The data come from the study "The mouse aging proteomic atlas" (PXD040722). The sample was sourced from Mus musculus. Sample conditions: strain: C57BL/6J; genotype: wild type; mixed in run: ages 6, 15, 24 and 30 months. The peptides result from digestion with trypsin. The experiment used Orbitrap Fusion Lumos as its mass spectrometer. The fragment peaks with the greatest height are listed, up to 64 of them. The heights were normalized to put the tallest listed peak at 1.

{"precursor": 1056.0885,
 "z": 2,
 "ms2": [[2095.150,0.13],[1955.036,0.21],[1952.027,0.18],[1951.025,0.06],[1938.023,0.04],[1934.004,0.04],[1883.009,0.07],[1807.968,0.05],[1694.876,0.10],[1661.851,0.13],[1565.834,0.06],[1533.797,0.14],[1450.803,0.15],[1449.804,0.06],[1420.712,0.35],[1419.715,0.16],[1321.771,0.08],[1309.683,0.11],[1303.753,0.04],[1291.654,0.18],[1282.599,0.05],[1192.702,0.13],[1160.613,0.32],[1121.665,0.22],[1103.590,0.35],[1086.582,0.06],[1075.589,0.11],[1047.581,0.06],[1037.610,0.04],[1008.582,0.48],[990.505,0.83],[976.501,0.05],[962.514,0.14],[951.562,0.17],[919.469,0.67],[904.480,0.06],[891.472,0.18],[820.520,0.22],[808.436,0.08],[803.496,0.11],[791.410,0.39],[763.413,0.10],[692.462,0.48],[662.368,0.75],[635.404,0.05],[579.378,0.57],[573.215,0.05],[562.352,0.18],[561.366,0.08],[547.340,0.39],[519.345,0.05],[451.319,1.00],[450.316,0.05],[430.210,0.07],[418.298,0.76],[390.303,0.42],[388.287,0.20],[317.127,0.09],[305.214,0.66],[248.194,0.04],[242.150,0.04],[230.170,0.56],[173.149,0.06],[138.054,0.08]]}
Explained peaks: 242.150 -> internal QL; 305.214 -> cleaved tag; 317.127 -> internal GMQ; 390.303 -> a1; 418.298 -> b1; 430.210 -> internal LGMQ; 451.319 -> y1; 519.345 -> a2; 547.340 -> b2; 561.366 -> y2-H2O; 562.352 -> y2-NH3; 579.378 -> y2; 662.368 -> b3; 692.462 -> y3; 763.413 -> a4; 791.410 -> b4; 803.496 -> y4-NH3; 820.520 -> y4; 891.472 -> a5; 919.469 -> b5; 951.562 -> y5; 962.514 -> a6; 990.505 -> b6; 1008.582 -> y6; 1047.581 -> precursor-NH3++; 1075.589 -> a7; 1103.590 -> b7; 1121.665 -> y7; 1160.613 -> b8; 1192.702 -> y8; 1291.654 -> b9; 1419.715 -> b10; 1449.804 -> y10
Proposed peptide: [TMTpro]-IEDEQALGMQLQK[TMTpro] (very strong)
PTMs: a TMTpro tag on the N-terminus and a TMTpro tag on K13
Molecular formula: C79[13C]14H157N19[15N]4O29S
Error: +1.7 ppm
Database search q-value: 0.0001
Stretches of unproven order: none